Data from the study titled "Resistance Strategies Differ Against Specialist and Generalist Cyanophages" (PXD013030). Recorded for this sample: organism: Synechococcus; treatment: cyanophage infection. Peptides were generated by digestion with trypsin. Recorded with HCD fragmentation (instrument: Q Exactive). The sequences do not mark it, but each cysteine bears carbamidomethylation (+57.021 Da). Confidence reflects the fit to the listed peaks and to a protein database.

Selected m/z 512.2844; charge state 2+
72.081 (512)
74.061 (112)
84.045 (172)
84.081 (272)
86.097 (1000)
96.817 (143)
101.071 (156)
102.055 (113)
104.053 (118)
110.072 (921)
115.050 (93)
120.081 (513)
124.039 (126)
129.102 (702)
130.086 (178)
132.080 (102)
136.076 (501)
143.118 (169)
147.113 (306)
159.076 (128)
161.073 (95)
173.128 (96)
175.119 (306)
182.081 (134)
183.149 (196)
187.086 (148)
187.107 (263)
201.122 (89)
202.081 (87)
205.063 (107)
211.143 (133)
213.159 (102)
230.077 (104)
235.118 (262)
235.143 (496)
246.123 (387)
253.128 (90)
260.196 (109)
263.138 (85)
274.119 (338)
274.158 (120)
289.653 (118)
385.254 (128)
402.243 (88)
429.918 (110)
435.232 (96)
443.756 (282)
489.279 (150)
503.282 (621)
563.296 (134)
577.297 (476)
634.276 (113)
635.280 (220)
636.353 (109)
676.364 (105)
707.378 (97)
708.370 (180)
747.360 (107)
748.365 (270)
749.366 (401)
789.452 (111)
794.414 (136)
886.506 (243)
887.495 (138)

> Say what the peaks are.
72.081 -> Imm-V, 84.045 -> Imm-E-H2O, 84.081 -> Imm-K-NH3, 86.097 -> Imm-L/I, 102.055 -> Imm-E, 104.053 -> Imm-M, 110.072 -> Imm-H, 129.102 -> y1-H2O, 130.086 -> y1-NH3, 147.113 -> y1, 235.118 -> b2, 260.196 -> y2, 443.756 -> y8++, 503.282 -> parent-H2O++, 577.297 -> y5, 676.364 -> y6, 789.452 -> y7, 886.506 -> y8

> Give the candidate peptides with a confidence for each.
HPLVEGMLK
Match confidence: 0.99

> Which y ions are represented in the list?
y1, y2, y5, y6, y7 and y8.

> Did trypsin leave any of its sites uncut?
There are none.

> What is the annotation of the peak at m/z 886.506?
Assignment for m/z 886.506: y8, i.e. the last 8 residues (PLVEGMLK), charge 1+.